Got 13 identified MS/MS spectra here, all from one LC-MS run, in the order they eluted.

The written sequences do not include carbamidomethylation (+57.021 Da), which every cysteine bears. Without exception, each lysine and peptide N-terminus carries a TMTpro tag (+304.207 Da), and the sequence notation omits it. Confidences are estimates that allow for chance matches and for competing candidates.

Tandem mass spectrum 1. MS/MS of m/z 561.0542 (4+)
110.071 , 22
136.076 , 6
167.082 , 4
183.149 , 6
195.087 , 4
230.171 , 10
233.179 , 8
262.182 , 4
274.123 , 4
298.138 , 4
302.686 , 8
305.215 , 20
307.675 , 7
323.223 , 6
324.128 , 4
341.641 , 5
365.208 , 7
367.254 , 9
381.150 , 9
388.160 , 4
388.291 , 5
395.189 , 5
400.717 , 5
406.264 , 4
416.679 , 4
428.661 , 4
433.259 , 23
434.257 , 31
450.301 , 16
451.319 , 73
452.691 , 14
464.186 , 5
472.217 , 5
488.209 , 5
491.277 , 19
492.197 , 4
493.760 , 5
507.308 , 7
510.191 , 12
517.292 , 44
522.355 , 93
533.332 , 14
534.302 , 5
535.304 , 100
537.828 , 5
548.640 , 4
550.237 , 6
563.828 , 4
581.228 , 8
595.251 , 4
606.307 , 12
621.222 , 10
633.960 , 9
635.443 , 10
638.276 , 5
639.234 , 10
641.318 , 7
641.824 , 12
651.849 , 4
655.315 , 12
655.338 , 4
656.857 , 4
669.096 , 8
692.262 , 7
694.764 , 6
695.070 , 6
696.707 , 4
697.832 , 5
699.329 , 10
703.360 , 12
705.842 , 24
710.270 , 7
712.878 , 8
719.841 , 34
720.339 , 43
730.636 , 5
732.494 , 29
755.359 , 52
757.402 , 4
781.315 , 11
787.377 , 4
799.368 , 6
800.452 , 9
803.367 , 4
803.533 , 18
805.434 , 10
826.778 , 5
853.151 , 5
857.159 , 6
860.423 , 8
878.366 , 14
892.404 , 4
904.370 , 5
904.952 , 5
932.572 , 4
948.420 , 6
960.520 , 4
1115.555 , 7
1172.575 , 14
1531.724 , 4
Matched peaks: y1 (451.319) | y2 (522.355) | y3 (635.443) | y4 (732.494) | y5 (803.533) | y6 (932.572) | y8++ (563.828) | y10++ (656.857) | y13++ (805.434) | b1 (434.257) | b2 (535.304) | b5 (800.452) | b8 (1115.555) | b9 (1172.575) | b10++ (655.315) | b11++ (719.841) | b12++ (755.359) | b14++ (860.423) | y11-NH3++ (712.878) | b2-H2O (517.292) | a1 (406.264) | a2 (507.308) | internal GH (195.087) | internal PAE (298.138) | internal EGH (324.128) | internal GEGH (381.150) | internal PPAE (395.189) | imm. H (110.071) | intact tag (305.215) | b11++ isotope (720.339)
Peptide: ETPPAEGEGHEAPIAK (high)

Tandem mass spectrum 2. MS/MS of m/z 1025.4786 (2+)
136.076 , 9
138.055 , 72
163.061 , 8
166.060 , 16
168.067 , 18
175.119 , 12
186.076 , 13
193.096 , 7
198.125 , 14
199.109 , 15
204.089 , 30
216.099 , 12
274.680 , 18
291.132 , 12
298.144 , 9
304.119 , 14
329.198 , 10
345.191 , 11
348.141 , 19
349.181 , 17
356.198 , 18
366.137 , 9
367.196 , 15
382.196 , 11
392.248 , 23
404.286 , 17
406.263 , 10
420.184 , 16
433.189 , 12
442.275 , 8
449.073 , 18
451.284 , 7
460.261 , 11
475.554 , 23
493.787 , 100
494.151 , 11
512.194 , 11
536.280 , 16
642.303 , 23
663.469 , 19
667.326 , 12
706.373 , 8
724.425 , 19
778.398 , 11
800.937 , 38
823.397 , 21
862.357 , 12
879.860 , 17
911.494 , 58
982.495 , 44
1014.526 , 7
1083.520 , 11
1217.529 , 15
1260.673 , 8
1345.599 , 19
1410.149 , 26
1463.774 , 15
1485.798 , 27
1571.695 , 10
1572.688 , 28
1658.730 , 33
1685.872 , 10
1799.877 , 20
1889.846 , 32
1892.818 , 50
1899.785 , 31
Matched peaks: y1 (175.119) | y4 (536.280) | y5 (667.326) | y7++ (420.184) | y10 (1217.529) | y11 (1345.599) | y13 (1571.695) | y14 (1658.730) | b1 (392.248) | b7 (1083.520) | y3-NH3 (356.198) | a2 (451.284) | imm. Y (136.076)
Peptide: SSPEQSYQGDMYPTR (high)

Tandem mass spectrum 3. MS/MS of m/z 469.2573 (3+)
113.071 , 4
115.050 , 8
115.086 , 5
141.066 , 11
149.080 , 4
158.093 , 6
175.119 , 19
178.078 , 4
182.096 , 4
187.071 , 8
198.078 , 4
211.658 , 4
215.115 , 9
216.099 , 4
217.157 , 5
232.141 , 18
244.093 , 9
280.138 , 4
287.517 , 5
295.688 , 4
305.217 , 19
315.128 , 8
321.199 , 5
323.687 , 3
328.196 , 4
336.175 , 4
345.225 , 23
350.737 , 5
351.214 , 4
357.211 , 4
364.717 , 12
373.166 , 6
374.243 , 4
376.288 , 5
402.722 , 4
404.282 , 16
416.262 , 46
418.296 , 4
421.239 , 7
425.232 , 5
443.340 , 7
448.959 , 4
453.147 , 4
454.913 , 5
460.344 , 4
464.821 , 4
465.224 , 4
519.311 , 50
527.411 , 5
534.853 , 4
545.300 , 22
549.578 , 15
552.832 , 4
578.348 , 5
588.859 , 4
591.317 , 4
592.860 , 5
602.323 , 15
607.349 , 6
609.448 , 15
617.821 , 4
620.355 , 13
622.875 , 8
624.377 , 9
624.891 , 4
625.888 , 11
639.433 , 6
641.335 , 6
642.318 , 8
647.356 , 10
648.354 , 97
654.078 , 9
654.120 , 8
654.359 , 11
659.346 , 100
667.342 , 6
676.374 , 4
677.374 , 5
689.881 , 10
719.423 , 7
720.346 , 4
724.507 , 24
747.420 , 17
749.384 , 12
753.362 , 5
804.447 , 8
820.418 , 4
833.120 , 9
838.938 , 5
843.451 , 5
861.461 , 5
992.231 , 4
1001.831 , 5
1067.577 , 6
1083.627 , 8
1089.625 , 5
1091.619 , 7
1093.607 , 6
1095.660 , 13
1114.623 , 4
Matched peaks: y1 (175.119) | y2 (232.141) | y3 (345.225) | y4 (416.262) | y5 (545.300) | y6 (602.323) | y7 (659.346) | b1 (404.282) | b2 (519.311) | b3 (648.354) | b4 (747.420) | b5 (804.447) | b6 (861.461) | y1-NH3 (158.093) | y2-NH3 (215.115) | y3-NH3 (328.196) | y7-H2O (641.335) | y7-NH3 (642.318) | b6-H2O (843.451) | a1 (376.288) | a3 (620.355) | a4 (719.423) | internal GG (115.050) | internal GE (187.071) | internal GGE (244.093) | internal GGEA (315.128)
Peptide: VDEVGGEALGR (high)

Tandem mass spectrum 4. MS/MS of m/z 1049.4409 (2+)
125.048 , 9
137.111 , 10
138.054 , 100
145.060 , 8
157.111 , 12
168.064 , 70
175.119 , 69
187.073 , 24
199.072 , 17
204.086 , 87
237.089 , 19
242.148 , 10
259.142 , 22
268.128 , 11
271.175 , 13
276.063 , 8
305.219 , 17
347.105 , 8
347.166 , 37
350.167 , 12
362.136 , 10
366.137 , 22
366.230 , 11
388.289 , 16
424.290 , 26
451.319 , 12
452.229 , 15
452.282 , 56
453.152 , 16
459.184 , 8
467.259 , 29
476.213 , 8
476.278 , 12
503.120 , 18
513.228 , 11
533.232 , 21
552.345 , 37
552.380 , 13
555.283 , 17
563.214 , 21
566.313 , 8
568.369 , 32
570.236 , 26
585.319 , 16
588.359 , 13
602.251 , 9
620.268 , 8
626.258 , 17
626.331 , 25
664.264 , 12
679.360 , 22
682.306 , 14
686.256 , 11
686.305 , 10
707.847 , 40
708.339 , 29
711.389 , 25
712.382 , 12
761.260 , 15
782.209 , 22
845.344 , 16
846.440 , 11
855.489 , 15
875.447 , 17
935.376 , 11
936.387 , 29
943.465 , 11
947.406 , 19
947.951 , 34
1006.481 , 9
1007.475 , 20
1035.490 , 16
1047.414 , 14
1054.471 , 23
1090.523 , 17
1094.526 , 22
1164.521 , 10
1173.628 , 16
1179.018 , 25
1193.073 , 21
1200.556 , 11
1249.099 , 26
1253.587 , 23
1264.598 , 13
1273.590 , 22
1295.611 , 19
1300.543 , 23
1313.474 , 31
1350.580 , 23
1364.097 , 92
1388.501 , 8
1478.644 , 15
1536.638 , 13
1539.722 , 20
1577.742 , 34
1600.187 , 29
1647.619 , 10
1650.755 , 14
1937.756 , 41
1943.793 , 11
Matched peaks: y1 (175.119) | y3 (347.166) | y4 (476.213) | y5 (533.232) | y6 (620.268) | y9 (935.376) | b1 (452.282) | b3 (711.389) | b9 (1478.644) | y1-H2O (157.111) | y4-NH3 (459.184) | y6-H2O (602.251) | a1 (424.290) | intact tag (305.219)
Peptide: FVCYCEGEESGEGDR (fairly high)

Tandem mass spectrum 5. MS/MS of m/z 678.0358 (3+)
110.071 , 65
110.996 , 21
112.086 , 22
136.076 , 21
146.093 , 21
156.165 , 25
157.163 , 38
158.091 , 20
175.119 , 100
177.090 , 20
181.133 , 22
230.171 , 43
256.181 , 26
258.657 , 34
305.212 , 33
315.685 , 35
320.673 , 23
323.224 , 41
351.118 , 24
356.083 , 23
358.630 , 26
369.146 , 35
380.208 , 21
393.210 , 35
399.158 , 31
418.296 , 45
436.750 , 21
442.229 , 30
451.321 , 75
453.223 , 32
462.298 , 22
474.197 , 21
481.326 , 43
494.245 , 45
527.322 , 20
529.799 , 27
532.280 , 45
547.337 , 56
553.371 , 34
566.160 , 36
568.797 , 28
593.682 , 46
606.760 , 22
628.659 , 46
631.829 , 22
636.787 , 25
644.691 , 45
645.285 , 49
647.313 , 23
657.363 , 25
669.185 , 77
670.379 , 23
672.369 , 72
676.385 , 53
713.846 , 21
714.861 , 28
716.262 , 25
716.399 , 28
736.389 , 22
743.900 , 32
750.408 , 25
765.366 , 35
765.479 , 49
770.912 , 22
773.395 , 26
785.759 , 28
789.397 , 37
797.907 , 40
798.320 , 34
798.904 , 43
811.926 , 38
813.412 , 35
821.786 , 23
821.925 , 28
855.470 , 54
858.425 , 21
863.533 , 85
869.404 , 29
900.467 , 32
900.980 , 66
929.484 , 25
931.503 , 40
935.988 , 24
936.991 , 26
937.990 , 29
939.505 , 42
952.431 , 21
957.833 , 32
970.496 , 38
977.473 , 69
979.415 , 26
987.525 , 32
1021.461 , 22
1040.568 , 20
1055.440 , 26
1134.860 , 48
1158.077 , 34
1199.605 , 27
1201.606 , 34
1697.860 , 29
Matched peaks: y1 (175.119) | y5++ (315.685) | y6++ (380.208) | y7++ (436.750) | y8 (987.525) | b1 (418.296) | b2 (547.337) | b3 (676.385) | b13++ (929.484) | y1-NH3 (158.091) | y7-NH3 (855.470) | y8-NH3 (970.496) | y13-H2O++ (798.904) | p-NH3+++ (672.369) | imm. R-NH3 (112.086) | intact tag (305.212)
Peptide: LEEQQLDIEGELRR (high)

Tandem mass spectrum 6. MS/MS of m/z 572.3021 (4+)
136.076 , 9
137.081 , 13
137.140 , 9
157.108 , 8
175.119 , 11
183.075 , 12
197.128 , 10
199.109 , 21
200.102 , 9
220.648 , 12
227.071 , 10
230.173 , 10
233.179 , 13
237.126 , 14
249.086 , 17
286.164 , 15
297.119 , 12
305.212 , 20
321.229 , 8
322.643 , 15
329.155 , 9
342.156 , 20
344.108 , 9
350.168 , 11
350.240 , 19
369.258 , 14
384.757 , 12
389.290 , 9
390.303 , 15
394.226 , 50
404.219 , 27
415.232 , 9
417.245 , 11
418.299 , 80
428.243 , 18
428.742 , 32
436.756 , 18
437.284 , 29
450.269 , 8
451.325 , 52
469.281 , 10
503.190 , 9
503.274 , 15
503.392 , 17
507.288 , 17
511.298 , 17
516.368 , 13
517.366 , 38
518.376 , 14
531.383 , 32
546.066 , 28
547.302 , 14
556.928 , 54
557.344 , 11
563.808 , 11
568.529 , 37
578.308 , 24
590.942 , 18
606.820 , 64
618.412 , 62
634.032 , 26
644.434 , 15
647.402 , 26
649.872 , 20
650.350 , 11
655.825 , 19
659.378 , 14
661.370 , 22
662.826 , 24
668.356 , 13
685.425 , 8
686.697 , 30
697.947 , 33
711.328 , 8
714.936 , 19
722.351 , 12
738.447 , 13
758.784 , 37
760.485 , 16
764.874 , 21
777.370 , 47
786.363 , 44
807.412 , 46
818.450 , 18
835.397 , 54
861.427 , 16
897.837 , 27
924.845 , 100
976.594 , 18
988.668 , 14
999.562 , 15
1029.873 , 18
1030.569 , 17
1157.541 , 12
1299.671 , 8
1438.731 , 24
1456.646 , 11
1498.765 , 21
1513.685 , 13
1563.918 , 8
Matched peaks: y1 (175.119) | y7++ (428.243) | y10++ (606.820) | y13++ (786.363) | y14+++ (556.928) | b1 (418.299) | b2 (517.366) | b3 (618.412) | y1-H2O (157.108) | y11-NH3++ (655.825) | y13-H2O++ (777.370) | a1 (390.303) | intact tag (305.212)
Peptide: LVTPEDDELDELRPGQR (fairly high)

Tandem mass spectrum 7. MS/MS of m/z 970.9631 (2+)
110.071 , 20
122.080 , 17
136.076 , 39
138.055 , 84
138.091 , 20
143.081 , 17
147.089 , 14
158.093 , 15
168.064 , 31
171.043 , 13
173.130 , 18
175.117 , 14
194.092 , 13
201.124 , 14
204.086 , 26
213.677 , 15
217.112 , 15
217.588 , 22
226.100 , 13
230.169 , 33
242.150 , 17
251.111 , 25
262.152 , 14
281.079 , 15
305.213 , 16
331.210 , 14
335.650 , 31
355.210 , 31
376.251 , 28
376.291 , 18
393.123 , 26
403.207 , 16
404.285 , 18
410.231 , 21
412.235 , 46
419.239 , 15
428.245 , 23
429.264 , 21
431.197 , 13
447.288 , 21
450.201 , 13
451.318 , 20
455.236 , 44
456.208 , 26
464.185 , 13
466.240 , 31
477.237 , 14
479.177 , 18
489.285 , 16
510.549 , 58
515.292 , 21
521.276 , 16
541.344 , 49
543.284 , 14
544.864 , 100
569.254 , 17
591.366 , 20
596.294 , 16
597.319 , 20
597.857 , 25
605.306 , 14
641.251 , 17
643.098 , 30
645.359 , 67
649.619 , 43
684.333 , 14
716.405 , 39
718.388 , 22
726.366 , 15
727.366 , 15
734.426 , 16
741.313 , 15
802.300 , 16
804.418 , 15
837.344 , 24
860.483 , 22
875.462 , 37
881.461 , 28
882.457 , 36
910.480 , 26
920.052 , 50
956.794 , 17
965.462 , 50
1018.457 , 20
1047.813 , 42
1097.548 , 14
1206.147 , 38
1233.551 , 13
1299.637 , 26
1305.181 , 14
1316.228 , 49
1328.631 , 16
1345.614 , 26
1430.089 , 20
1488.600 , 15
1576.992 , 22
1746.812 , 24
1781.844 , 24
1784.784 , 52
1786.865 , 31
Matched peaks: y1 (175.117) | y2 (262.152) | y4 (466.240) | y9 (965.462) | b2 (597.319) | b3 (726.366) | b8 (1233.551) | y1-NH3 (158.093) | b9-H2O (1328.631) | imm. Y (136.076) | intact tag (305.213)
Peptide: YEESYGEALEGFSR (fairly high)

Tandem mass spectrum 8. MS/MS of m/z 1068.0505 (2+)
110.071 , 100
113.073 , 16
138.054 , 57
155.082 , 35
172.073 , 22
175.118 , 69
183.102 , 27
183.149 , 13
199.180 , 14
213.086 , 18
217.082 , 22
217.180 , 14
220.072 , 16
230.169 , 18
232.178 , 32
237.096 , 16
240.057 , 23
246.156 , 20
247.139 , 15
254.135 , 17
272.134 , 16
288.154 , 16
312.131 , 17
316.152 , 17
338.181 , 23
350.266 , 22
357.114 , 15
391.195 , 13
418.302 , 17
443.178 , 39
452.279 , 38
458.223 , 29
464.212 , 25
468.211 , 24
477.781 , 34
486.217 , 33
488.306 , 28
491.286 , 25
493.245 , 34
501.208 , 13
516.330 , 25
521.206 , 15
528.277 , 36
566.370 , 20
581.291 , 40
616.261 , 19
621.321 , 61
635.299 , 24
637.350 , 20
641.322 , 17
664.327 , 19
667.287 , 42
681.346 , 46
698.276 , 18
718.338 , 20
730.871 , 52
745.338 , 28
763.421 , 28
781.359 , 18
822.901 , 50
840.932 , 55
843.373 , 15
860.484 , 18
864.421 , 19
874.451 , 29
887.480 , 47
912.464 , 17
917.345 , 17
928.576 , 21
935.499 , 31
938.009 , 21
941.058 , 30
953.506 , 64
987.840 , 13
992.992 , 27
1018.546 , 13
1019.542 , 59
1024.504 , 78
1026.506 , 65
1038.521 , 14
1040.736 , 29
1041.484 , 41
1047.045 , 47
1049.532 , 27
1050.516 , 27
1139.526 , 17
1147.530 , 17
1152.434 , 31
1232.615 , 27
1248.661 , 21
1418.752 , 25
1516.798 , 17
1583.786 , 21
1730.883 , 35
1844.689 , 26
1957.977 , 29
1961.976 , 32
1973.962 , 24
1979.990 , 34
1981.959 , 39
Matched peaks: y1 (175.118) | y2 (246.156) | y9 (1018.546) | y13 (1418.752) | y15++ (822.901) | b2 (491.286) | b6 (887.480)
Peptide: GEEPAVTEETLCVGLAR (fairly high)

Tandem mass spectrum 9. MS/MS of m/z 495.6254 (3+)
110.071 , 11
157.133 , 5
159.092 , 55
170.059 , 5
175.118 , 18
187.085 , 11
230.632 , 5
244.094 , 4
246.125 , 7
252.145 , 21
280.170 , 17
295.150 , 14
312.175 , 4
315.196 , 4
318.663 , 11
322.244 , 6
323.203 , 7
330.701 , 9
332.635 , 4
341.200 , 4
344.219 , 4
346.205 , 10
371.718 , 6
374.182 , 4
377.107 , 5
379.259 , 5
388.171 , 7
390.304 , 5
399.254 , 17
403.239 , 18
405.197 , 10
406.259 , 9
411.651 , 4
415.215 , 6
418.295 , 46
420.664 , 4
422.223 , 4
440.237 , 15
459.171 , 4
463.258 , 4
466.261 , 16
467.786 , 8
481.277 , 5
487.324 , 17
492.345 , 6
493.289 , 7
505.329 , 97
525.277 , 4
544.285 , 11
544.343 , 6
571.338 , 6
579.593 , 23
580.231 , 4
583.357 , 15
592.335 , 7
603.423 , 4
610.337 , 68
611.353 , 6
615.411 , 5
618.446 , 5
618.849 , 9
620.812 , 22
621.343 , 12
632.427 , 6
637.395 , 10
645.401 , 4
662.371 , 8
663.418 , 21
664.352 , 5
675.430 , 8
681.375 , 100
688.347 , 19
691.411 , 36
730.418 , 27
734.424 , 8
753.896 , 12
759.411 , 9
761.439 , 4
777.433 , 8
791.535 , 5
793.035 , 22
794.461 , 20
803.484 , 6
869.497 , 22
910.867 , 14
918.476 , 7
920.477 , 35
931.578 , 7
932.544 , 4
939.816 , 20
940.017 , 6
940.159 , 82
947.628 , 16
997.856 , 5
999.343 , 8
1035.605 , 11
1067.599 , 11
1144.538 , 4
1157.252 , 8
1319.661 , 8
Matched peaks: y1 (175.118) | y2 (312.175) | y3 (440.237) | y5 (610.337) | y6 (681.375) | y7 (794.461) | b1 (418.295) | b2 (505.329) | b3 (691.411) | b6 (932.544) | y2-NH3 (295.150) | y3-H2O (422.223) | y6-NH3 (664.352) | y7-NH3 (777.433) | y9-H2O++ (525.277) | b2-H2O (487.324) | a1 (390.304) | a3 (663.418) | imm. H (110.071) | imm. W (159.092)
Peptide: LSWLAGLQHR (high)

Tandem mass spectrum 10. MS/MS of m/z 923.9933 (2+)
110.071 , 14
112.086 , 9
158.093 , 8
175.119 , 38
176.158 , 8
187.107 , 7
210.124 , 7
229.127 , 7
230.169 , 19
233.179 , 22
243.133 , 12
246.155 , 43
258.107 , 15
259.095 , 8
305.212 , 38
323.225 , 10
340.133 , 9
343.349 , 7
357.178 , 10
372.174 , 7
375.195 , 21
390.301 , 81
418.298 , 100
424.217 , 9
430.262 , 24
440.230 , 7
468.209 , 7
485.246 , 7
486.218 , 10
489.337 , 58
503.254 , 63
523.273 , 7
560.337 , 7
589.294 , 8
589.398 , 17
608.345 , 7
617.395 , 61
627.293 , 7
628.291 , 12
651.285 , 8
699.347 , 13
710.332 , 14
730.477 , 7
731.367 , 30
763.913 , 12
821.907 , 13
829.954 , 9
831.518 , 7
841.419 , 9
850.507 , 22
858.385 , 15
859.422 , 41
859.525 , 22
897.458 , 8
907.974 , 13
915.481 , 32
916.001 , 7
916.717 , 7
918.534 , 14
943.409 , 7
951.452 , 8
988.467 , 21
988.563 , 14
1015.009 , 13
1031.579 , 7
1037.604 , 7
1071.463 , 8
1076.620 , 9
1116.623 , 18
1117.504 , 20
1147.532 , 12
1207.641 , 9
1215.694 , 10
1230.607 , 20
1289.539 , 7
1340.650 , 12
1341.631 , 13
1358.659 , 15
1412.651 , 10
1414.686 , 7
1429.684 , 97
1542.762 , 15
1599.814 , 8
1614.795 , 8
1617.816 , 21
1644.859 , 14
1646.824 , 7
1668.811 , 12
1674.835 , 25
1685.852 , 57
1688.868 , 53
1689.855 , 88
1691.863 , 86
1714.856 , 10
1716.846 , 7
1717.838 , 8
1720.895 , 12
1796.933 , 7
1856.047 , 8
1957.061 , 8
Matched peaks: y1 (175.119) | y2 (246.155) | y3 (375.195) | y4 (503.254) | y6 (731.367) | y7 (859.422) | y8 (988.467) | y9 (1117.504) | y10 (1230.607) | y11 (1358.659) | y12 (1429.684) | b1 (418.298) | b2 (489.337) | b3 (617.395) | b4 (730.477) | b5 (859.525) | b6 (988.563) | b7 (1116.623) | b8 (1215.694) | y1-NH3 (158.093) | y2-NH3 (229.127) | y4-H2O (485.246) | y6-H2O++ (357.178) | y7-H2O (841.419) | y8-NH3++ (486.218) | y11-H2O (1340.650) | y11-NH3 (1341.631) | y12-NH3 (1412.651) | a1 (390.301) | a3 (589.398) | p-NH3++ (915.481) | internal LE (243.133) | internal EQ (258.107) | internal LEE (372.174) | imm. R-NH3 (112.086) | intact tag (305.212)
Peptide: IAQLEEQVEQEAR (high)

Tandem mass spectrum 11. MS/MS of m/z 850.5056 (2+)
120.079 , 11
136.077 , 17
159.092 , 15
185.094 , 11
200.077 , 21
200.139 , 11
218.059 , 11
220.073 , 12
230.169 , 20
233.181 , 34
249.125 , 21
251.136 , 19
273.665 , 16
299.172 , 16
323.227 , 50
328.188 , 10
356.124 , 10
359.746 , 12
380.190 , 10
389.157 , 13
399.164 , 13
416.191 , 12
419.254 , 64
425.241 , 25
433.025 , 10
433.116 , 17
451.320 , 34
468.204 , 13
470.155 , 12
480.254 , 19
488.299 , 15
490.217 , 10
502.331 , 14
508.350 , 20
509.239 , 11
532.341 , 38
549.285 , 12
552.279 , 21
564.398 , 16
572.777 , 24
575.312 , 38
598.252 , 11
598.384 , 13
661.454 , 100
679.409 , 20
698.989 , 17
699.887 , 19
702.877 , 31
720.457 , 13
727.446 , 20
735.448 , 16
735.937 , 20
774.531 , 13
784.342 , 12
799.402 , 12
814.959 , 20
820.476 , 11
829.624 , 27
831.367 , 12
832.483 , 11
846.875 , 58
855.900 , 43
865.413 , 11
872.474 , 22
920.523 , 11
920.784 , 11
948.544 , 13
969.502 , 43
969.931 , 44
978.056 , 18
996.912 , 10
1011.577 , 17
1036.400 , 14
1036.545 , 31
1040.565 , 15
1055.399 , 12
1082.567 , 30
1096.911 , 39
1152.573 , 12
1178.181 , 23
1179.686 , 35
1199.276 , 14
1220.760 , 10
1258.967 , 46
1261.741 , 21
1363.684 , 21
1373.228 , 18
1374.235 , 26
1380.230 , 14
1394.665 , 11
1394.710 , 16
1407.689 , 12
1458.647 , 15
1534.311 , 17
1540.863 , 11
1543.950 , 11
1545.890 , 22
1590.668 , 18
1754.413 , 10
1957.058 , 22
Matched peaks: y1 (451.320) | y2 (564.398) | y3 (661.454) | y4 (774.531) | b1 (419.254) | b2 (532.341) | b3 (679.409) | imm. F (120.079)
Peptide: NIFSCLPLK (fairly high)

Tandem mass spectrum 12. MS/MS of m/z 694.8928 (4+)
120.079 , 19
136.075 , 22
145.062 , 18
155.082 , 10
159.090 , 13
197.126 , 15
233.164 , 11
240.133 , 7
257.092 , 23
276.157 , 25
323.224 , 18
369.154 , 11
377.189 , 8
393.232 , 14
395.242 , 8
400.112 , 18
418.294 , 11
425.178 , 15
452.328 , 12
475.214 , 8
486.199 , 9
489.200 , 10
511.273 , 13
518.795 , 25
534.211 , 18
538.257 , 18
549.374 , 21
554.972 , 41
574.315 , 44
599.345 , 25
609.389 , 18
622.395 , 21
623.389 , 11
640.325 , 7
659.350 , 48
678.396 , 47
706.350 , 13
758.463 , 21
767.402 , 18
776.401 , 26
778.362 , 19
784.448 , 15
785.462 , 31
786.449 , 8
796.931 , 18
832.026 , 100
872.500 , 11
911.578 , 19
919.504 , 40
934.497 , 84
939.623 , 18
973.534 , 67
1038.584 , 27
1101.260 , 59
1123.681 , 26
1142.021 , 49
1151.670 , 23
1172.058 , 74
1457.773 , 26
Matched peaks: y3 (609.389) | b1 (418.294) | b3 (622.395) | b4 (785.462) | b7 (1038.584) | b8 (1151.670) | a8 (1123.681) | imm. F (120.079) | imm. Y (136.075)
Peptide: IFGYPVGIVGNNGVLFSESAK (fairly high)

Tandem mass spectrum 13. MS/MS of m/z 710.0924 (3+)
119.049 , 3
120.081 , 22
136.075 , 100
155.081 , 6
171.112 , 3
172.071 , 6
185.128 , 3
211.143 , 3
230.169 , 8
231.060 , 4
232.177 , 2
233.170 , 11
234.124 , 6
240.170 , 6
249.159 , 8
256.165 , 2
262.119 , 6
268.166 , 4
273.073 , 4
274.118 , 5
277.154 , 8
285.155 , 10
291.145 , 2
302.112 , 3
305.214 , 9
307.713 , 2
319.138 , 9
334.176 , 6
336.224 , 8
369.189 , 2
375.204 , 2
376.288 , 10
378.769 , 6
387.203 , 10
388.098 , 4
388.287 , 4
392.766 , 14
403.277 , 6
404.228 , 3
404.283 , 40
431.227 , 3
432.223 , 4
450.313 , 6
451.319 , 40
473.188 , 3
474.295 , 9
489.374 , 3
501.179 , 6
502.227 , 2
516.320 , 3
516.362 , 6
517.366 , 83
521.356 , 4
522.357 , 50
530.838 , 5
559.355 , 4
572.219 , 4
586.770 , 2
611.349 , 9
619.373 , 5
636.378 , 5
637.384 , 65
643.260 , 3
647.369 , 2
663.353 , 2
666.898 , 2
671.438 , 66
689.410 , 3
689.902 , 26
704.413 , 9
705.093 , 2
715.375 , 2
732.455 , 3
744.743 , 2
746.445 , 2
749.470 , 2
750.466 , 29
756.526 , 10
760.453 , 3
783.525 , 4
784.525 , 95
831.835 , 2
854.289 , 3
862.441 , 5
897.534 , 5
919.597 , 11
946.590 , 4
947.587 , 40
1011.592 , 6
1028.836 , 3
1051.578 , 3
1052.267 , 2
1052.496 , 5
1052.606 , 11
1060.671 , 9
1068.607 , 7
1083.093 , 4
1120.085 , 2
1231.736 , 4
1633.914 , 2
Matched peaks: y1 (451.319) | y2 (522.357) | y3 (637.384) | y4 (750.466) | y5 (897.534) | y7 (1068.607) | b1 (404.283) | b2 (517.366) | b4 (671.438) | b5 (784.525) | b6 (947.587) | b7 (1060.671) | b9 (1231.736) | y3-H2O (619.373) | y4-H2O (732.455) | y7-NH3 (1051.578) | a1 (376.288) | a2 (489.374) | a5 (756.526) | a6 (919.597) | p-NH3+++ (704.413) | internal PG (155.081) | internal GL (171.112) | internal GN (172.071) | internal LP (211.143) | internal NF-CO (234.124) | internal LY-CO (249.159) | internal NF (262.119) | internal LPG (268.166) | internal LY (277.154) | internal LGN (285.155) | internal GNF (319.138) | internal GLY (334.176) | internal NFI (375.204) | internal PGLY (431.227) | internal LGNF (432.223) | imm. F (120.081) | imm. Y (136.075) | intact tag (305.214)
Peptide: VLPGLYLGNFIDAK (high)

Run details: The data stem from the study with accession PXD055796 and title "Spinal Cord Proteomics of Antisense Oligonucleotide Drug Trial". Species sampled: Homo sapiens. Sample details: run type: fraction series; material: spinal cord tissue; extract: high-pH reversed-phase peptide fraction; fraction: 43. The enzyme used for digestion was trypsin. Tandem mass spectra were obtained on Orbitrap Astral by means of HCD fragmentation.